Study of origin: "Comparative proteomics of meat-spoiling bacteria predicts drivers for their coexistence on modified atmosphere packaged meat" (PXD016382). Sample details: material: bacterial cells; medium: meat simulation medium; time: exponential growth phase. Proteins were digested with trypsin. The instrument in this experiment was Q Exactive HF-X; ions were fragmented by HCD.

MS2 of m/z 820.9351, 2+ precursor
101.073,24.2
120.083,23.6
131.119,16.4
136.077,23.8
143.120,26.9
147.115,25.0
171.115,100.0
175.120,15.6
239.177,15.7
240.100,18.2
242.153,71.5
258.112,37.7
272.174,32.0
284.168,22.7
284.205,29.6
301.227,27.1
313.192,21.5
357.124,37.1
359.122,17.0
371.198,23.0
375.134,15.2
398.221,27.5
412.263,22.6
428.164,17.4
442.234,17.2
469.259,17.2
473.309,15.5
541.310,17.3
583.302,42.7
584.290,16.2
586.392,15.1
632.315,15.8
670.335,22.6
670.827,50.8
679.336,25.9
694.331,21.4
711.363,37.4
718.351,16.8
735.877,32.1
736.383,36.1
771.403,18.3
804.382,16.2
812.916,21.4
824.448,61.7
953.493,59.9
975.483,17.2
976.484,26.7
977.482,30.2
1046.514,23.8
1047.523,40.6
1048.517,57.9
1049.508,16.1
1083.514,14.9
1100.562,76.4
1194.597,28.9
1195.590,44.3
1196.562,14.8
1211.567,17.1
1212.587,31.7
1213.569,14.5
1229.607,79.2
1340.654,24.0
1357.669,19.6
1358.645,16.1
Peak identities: 147.115 = y1, 398.221 = y3, 469.259 = y4, 583.302 = y5, 711.363 = y6, 824.448 = y7, 953.493 = y8, 1100.562 = y9, 1229.607 = y10, 679.336 = y11^2+, 735.877 = y12^2+, 771.403 = y13^2+, 171.115 = b2, 412.263 = b4, 541.310 = b5, 694.331 = y6-NH3, 1212.587 = y10-NH3, 670.335 = y11-H2O^2+, 670.827 = y11-NH3^2+, 1340.654 = b12-NH3, 143.120 = a2, 240.100 = int QE-H2O, 242.153 = int LQ, 258.112 = int QE, 313.192 = int ALQ, 371.198 = int LQE, 442.234 = int ALQE, 101.073 = Imm-Q, 120.083 = Imm-F, 736.383 = y12^2+ 13C
First choice: VALQEFELQNANHK
Certainty: 0.99
PTMs: none; Precursor error: +14.5 ppm; From protein: Xaa-Pro dipeptidyl-peptidase (C122C_1982, A0ABM9UZ87); Position in protein: 703-716; Precursor neutral mass: 1639.856 Da; Order not fixed by the main ion series: N12-H13